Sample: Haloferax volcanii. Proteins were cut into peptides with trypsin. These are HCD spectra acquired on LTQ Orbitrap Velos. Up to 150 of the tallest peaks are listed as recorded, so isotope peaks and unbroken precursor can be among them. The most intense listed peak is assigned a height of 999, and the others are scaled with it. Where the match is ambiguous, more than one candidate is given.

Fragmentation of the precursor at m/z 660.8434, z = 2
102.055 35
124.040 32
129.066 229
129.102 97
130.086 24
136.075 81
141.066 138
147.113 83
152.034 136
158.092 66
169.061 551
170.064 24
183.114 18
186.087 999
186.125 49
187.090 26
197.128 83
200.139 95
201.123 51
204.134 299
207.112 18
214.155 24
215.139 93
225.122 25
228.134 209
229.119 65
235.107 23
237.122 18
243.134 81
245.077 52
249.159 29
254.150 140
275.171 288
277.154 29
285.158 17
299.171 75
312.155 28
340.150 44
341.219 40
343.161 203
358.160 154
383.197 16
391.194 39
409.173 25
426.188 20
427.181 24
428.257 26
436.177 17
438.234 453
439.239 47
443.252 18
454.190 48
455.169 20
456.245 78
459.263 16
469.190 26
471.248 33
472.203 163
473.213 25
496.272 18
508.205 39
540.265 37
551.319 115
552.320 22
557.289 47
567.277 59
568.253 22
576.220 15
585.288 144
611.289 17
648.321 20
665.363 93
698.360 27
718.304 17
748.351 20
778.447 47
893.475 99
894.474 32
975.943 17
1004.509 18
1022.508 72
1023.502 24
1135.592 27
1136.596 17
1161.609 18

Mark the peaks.
147.113 y1+ +K; 204.134 y2+ +G; 275.171 y3+ +A; 438.234 y4+ +Y; 551.319 y5+ +I; 665.363 y6+ +N; 778.447 y7+ +L; 893.475 y8+ +D; 1022.508 y9+ +E; 1135.592 y10+ +L; 186.087 b2+ +GQ; 299.171 b3+ +L; 129.102 y1-H2O+; 130.086 y1-NH3+; 186.125 y2-H2O+; 1004.509 y9-H2O+; 169.061 b2-NH3+; 158.092 a2+; 129.066 int AG; 200.139 int LN-CO; 201.123 int DL-CO; 207.112 int YA-CO; 215.139 int LE-CO; 225.122 int LE-H2O; 228.134 int LN; 229.119 int DL; 235.107 int YA; 243.134 int LE; 245.077 int ED; 249.159 int IY-CO; 277.154 int IY; 340.150 int LED-H2O; 341.219 int LNI; 343.161 int DLN; 358.160 int LED; 456.245 int DLNI; 471.248 int LEDL; 472.203 int EDLN; 102.055 Imm-E; 136.075 Imm-Y; 170.064 b2-NH3+ isotope; 187.090 b2+ isotope; 439.239 y4+ isotope; 552.320 y5+ isotope; 894.474 y8+ isotope; 1023.502 y9+ isotope; 1136.596 y10+ isotope

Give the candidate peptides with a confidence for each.
GQLEDLNIYAGK, probability 0.99

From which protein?
Heme-binding protein (G3A49_12355, A0A6C0UUM6), residues 322 to 333; number of other genes with the same peptide: 1.

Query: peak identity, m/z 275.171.
The identity of the m/z 275.171 peak is y3+: the last 3 residues (AGK), charge 1+.

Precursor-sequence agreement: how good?
The theoretical value, m/z 660.8433, yields a relative error of +0.1 ppm.